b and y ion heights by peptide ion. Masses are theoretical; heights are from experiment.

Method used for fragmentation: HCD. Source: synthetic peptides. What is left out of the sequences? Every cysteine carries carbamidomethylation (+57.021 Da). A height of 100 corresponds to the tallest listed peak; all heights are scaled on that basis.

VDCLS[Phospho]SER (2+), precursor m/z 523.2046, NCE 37
175.119;100 (y1),
215.103;76 (b2),
304.162;70 (y2),
375.133;68 (b3),
416.157;8 (y6++),
558.192;23 (y4),
671.276;26 (y5),
946.334;26 (y7)

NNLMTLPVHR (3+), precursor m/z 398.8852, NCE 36
156.593;3 (y2++),
175.119;44 (y1),
229.093;20 (b2),
254.653;27 (y4++),
311.195;4 (y5++),
312.178;26 (y2),
342.177;13 (b3),
411.246;26 (y3),
508.299;100 (y4),
621.383;13 (y5),
722.431;18 (y6),
853.471;4 (y7)

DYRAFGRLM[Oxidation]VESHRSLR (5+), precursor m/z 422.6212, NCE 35
175.119;63 (y1),
218.103;10 (b3++),
223.470;2 (y5+++),
252.481;6 (y6+++),
253.622;1 (b4++),
266.172;5 (y4++),
279.098;1 (b2),
288.203;26 (y2),
334.701;17 (y5++),
375.235;14 (y3),
378.217;100 (y6++),
435.199;25 (b3),
486.265;95 (y12+++),
490.259;10 (b8++),
492.273;25 (y8++),
506.236;13 (b4),
535.288;21 (y13+++),
558.967;8 (y14+++),
563.777;7 (b9++),
565.790;4 (y9++),
622.332;2 (y10++),
668.395;11 (y5)

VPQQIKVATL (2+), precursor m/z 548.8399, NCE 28
132.102;10 (y1),
197.128;6 (b2),
233.150;15 (y2),
304.187;2 (y3),
325.187;2 (b3),
432.769;1 (b8++),
450.779;2 (y8++),
453.246;5 (b4),
499.306;100 (y9++),
531.350;8 (y5),
566.330;6 (b5),
644.434;8 (y6),
694.425;5 (b6),
772.493;12 (y7),
793.493;4 (b7),
864.530;8 (b8),
900.551;10 (y8),
997.604;3 (y9)

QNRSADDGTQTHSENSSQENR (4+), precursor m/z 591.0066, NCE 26
175.119;3 (y1),
273.635;9 (y4++),
279.143;6 (b5++),
289.162;21 (y2),
317.151;15 (y5++),
336.657;9 (b6++),
360.667;6 (y6++),
394.170;9 (b7++),
418.204;61 (y3),
422.681;6 (b8++),
473.205;6 (b9++),
546.263;100 (y4),
547.900;6 (b15+++),
557.279;9 (b5),
576.910;15 (b16+++),
594.255;21 (y10++),
633.295;48 (y5),
644.779;15 (y11++),
656.287;6 (b12++),
672.306;9 (b6),
699.803;15 (b13++),
706.973;6 (y19+++),
708.809;21 (y12++),
720.327;12 (y6),
744.987;18 (y20+++),
759.332;18 (y13++),
764.325;12 (b14++),
787.333;9 (b7),
787.843;30 (y14++),
821.346;27 (b15++),
834.370;9 (y7),
844.354;6 (b8),
845.357;21 (y15++),
864.862;15 (b16++),
902.870;12 (y16++),
908.378;3 (b17++),
963.413;3 (y8),
1050.445;9 (y9)

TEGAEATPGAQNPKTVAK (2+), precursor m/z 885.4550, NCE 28
147.113;2 (y1),
218.150;5 (y2),
231.098;4 (b2),
288.119;5 (b3),
317.218;3 (y3),
359.156;7 (b4),
418.266;4 (y4),
488.199;8 (b5),
555.817;6 (y11++),
559.236;8 (b6),
606.341;3 (y12++),
641.859;3 (y13++),
643.414;10 (y6),
660.284;18 (b7),
706.381;5 (y14++),
741.899;1 (y15++),
757.457;4 (y7),
770.410;15 (y16++),
812.402;2 (b17++),
834.931;1 (y17++),
956.552;2 (y9),
1110.627;100 (y11),
1127.496;2 (b12),
1211.674;20 (y12),
1282.711;11 (y13),
1411.754;4 (y14),
1552.760;1 (b16)